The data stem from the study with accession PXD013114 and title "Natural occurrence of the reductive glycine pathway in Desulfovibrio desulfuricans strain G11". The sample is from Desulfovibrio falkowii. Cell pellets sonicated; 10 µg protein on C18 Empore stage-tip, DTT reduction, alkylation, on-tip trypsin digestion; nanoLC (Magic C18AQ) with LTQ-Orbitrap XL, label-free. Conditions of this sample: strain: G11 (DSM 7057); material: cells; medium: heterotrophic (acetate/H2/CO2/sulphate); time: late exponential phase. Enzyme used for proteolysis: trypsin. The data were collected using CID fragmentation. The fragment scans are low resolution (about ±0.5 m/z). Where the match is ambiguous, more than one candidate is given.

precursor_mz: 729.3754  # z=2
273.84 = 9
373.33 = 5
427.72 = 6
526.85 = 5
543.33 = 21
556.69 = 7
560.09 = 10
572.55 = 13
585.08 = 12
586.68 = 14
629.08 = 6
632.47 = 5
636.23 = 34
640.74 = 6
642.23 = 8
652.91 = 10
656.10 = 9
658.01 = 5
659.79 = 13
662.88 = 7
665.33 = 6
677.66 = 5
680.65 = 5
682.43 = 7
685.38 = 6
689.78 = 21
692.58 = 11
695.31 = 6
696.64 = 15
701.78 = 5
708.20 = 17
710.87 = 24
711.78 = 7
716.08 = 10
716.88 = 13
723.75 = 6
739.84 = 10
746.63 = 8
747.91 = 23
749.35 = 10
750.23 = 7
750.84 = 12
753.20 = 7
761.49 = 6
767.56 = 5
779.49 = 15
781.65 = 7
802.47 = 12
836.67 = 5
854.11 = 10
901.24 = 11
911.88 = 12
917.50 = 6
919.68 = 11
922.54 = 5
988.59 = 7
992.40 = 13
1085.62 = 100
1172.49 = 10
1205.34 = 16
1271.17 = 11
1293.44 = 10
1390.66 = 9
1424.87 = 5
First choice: VSVSPADIDNEIAK - 0.99
Theoretical neutral mass: 1456.7409 Da
Error: -3.2 ppm
Precursor neutral mass: 1456.736 Da
Fragment ions: 1085.62: y10 | 636.23: y12++ | 543.33: y10++ | 802.47: y7 | 1172.49: y11 | 988.59: y9 | 917.50: y8 | 373.33: b4